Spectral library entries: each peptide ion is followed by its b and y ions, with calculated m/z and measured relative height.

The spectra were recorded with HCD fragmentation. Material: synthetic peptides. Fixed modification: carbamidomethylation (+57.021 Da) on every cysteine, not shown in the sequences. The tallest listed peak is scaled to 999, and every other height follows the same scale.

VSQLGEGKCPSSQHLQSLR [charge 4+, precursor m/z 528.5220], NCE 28
175.119/24 [y1];187.108/145 [b2];315.166/93 [b3];375.235/23 [y3];377.222/42 [y6++];384.876/36 [y10+++];428.250/39 [b4];438.219/45 [y11+++]
480.234/26 [b9++];480.917/17 [y12+++];484.767/32 [y8++];485.272/33 [b5];499.925/130 [y13+++];503.294/68 [y4];528.761/543 [b10++];536.931/18 [b15+++]
542.939/37 [y14+++];561.946/764 [y15+++];576.810/291 [y10++];599.641/542 [y16+++];642.327/320 [y17+++];646.323/25 [b18+++];656.825/127 [y11++];671.336/999 [b7]
671.337/999 [y18+++];749.383/78 [y13++];753.437/32 [y6];813.904/29 [y14++];842.415/140 [y15++];898.957/80 [y16++];959.461/16 [b9]

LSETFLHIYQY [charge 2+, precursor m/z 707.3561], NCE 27
182.081/560 [y1];201.123/552 [b2];310.140/414 [y2];330.166/75 [b3];414.716/32 [b7++];431.214/143 [b4];471.258/64 [b8++];473.203/118 [y3]
552.790/99 [b9++];578.282/73 [b5];586.287/24 [y4];616.819/326 [b10++];691.366/67 [b6];723.346/270 [y5];828.425/485 [b7];836.430/230 [y6]
941.509/663 [b8];983.499/242 [y7];1084.546/386 [y8];1104.572/999 [b9];1213.589/410 [y9];1232.631/461 [b10];1300.621/380 [y10]

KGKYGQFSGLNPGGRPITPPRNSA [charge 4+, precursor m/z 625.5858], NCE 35
177.087/12 [y2];186.124/29 [b2];267.655/7 [b5++];291.130/4 [y3];314.219/20 [b3];321.172/34 [y6++];331.685/5 [b6++];405.219/13 [b7++]
408.227/4 [y12+++];440.577/185 [y13+++];447.231/5 [y4];448.735/11 [b8++];476.764/5 [y9++];477.246/32 [b9++];516.286/10 [y15+++];533.788/17 [b10++]
534.303/30 [b5];544.284/33 [y5];564.304/10 [y17+++];583.325/29 [y11++];590.809/41 [b11++];611.836/179 [y12++];613.327/8 [y18+++];641.337/82 [y6]
660.363/999 [y13++];662.362/45 [b6];717.384/340 [y14++];742.384/18 [y7];773.926/35 [y15++];791.080/10 [y23+++];802.437/101 [y16++];809.430/20 [b7]
845.953/95 [y17++];896.462/13 [b8];919.487/34 [y18++];952.521/66 [y9];953.484/68 [b9];1066.568/20 [b10];1180.611/13 [b11]

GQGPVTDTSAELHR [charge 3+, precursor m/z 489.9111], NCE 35
175.119/922 [y1];186.087/777 [b2];213.135/51 [y3++];243.109/158 [b3];312.178/362 [y2];313.174/164 [y5++];356.690/105 [y6++];407.214/203 [y7++]
425.262/496 [y3];439.230/97 [b5];464.728/132 [y8++];515.252/536 [y9++];554.305/558 [y4];564.786/118 [y10++];613.312/360 [y11++];625.342/645 [y5]
641.823/239 [y12++];813.421/480 [y7];928.448/531 [y8];1029.496/999 [y9];1128.564/168 [y10]

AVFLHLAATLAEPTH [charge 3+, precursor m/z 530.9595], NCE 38
156.077/999 [y1];171.113/212 [b2];177.592/15 [y3++];257.124/255 [y2];277.632/3 [y5++];284.666/3 [b5++];318.181/65 [b3];334.174/8 [y6++]
341.208/8 [b6++];354.177/930 [y3];376.726/6 [b7++];412.245/2 [b8++];420.217/2 [y8++];431.265/22 [b4];462.769/4 [b9++];483.220/61 [y4]
554.257/198 [y5];568.324/115 [b5];580.807/20 [y11++];619.351/2 [b12++];667.341/45 [y6];681.408/119 [b6];710.883/3 [y13++];752.445/88 [b7]
768.389/21 [y7];823.482/68 [b8];839.426/16 [y8];910.463/29 [y9];924.530/27 [b9];1023.547/19 [y10];1037.614/3 [b10];1108.651/2 [b11]
1160.606/4 [y11]

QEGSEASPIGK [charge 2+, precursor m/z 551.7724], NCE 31
147.113/326 [y1];204.134/851 [y2];258.108/277 [b2];315.130/51 [b3];317.218/97 [y3];351.195/34 [y7++];394.711/27 [y8++];402.162/45 [b4]
414.271/999 [y4];487.743/38 [y10++];501.303/622 [y5];572.340/838 [y6];701.383/482 [y7];788.415/162 [y8];845.436/773 [y9];974.479/125 [y10]